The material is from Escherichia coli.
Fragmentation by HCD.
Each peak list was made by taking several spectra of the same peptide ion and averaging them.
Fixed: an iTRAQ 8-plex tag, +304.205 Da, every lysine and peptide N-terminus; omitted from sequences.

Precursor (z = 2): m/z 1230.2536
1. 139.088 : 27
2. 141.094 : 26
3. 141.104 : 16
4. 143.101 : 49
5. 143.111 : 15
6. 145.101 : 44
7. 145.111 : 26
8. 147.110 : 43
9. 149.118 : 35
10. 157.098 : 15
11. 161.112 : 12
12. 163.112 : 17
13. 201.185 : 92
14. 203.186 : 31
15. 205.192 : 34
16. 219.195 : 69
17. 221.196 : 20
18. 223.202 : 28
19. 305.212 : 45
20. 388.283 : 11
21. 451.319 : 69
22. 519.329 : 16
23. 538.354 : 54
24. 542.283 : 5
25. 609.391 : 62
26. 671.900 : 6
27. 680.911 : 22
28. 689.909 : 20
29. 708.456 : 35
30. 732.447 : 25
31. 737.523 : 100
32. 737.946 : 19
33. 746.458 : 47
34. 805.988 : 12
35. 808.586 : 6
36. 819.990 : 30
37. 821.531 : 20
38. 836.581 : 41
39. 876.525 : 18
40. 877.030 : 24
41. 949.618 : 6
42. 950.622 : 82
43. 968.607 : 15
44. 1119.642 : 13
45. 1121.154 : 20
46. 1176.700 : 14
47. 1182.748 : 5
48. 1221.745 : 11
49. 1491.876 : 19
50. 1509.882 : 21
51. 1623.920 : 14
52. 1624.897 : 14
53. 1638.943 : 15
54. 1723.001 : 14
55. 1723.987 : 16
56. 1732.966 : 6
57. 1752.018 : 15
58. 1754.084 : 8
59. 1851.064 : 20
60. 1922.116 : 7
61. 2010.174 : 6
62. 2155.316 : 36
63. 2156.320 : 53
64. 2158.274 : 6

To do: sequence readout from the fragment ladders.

Given a precursor m/z of 1230.2536 and a charge of 2+, the neutral mass equals 2458.493 Da.

y series, reading in from the C-terminus, initial value water plus a proton (19.018):
y1 451.319: +432.301 = K(+304.21)
y2 538.354: +87.035 = S
y3 609.391: +71.037 = A
y4 708.456: +99.065 = V
y5 821.531: +113.075 = L/I
y6 968.607: +147.076 = F
y8 1182.748: +214.141 = possibly L/I + T (order not shown)
y ion 1509.882: +327.134 = a stretch of undetermined residues
y ion 1623.920: +114.038 = N
y ion 1723.001: +99.081 = V
Final y -> MH+: 736.50 = K(+304.21) with the terminal +304.21

b-ion ladder, read starting at the N-terminus, from a single proton (1.007):
b1 737.523: +736.516 = K(+304.21) with the terminal +304.21
b2 836.581: +99.058 = V
b3 950.622: +114.041 = N
b5 1176.700: +226.078 = possibly E + P (order not shown)
b ion 1491.876: +315.176 = a stretch of undetermined residues
b ion 1638.943: +147.067 = F
b ion 1752.018: +113.075 = L/I
b ion 1922.116: +170.098 = possibly A + V, or G + L/I (order not shown)
Interval from the last b ion to the full peptide (MH+ less H2O): 519.37 = a stretch of undetermined residues

From b 1176.700, y 1182.748 and the neutral mass: 101.06 = T

That gives KVN<226.078>T<214.141>FLVASK; these steps do not settle the rest. Read L as L or I.

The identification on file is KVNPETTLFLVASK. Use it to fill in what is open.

226.078 = PE (calculated 226.095)
214.141 = TL (calculated 214.132)
Total: 2458.493 Da calculated, 2458.493 Da from the precursor.

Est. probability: 99%
Fragment assignments: 451.319 -> y1; 538.354 -> y2; 609.391 -> y3; 708.456 -> y4; 821.531 -> y5; 968.607 -> y6; 1182.748 -> y8; 1509.882 -> y11; 1623.920 -> y12; 1723.001 -> y13; 737.523 -> b1; 836.581 -> b2; 950.622 -> b3; 1176.700 -> b5; 689.909 -> b7++; 1491.876 -> b8; 746.458 -> b8++; 1638.943 -> b9; 819.990 -> b9++; 1752.018 -> b10; 876.525 -> b10++; 1851.064 -> b11; 1922.116 -> b12; 680.911 -> b7-H2O++; 737.946 -> b8-NH3++; 808.586 -> a2; 1221.745 -> precursor-NH3++; 542.283 -> int PETTL; 305.212 -> tag ion; 877.030 -> b10++ M+1; 1624.897 -> y12 M+1; 1723.987 -> y13 M+1